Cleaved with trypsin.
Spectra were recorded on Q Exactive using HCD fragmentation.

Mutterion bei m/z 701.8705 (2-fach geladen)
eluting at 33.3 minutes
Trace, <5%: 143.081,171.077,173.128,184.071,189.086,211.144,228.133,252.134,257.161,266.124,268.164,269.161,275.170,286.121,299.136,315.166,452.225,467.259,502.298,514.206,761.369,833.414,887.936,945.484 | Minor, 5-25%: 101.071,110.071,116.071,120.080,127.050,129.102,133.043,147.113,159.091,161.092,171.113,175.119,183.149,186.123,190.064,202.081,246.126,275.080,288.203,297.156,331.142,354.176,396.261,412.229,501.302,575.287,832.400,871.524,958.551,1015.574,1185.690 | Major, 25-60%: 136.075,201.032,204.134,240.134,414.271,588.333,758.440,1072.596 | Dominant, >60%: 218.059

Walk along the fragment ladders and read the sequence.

With m/z 701.8705 and charge 2+, the precursor has a neutral mass of 1401.726 Da.

From the C-terminus, the y series, with water plus one proton (19.018) as its origin:
y1 147.113: +128.095 = K
y2 204.134: +57.021 = G
y4 414.271: +210.137 = a gap (could be L/I + P, in either order)
y5 501.302: +87.031 = S
y6 588.333: +87.031 = S
y8 758.440: +170.107 = a gap (could be A + V, or G + L/I, in either order)
y9 871.524: +113.084 = L/I
y10 958.551: +87.027 = S
y11 1015.574: +57.023 = G
y12 1072.596: +57.022 = G
y13 1185.690: +113.094 = L/I
End of the y ladder to MH+: 217.04 = a gap (could be C(+57.02) + G, in either order)

b series, N-terminal residue first, counted from a proton (1.007):
b2 218.059: +217.052 = a gap (could be C(+57.02) + G, in either order)
b3 331.142: +113.083 = L/I

These singly charged ions give only part of the sequence: <gap 217.052>LGGSL<gap 170.107>SS<gap 210.137>GK. I and L are not distinguished.

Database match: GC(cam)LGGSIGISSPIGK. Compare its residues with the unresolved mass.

GC(cam) weighs 217.052, for the gap of 217.052.
GI weighs 170.106, for the gap of 170.107.
PI weighs 210.137, for the gap of 210.137.
The peptide's calculated mass is 1401.729 Da.

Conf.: firm
Interpreted peaks: 147.113 [y1], 204.134 [y2], 414.271 [y4], 501.302 [y5], 588.333 [y6], 758.440 [y8], 871.524 [y9], 958.551 [y10], 1015.574 [y11], 1072.596 [y12], 1185.690 [y13], 218.059 [b2], 331.142 [b3], 129.102 [y1-H2O], 186.123 [y2-H2O], 396.261 [y4-H2O], 514.206 [b6-H2O], 190.064 [a2], 171.113 [internal LG], 183.149 [internal PI-CO], 184.071 [internal GGS-H2O], 202.081 [internal GGS], 211.144 [internal PI], 228.133 [internal LGG], 268.164 [internal PIG], 315.166 [internal LGGS], 133.043 [immonium C(cam)]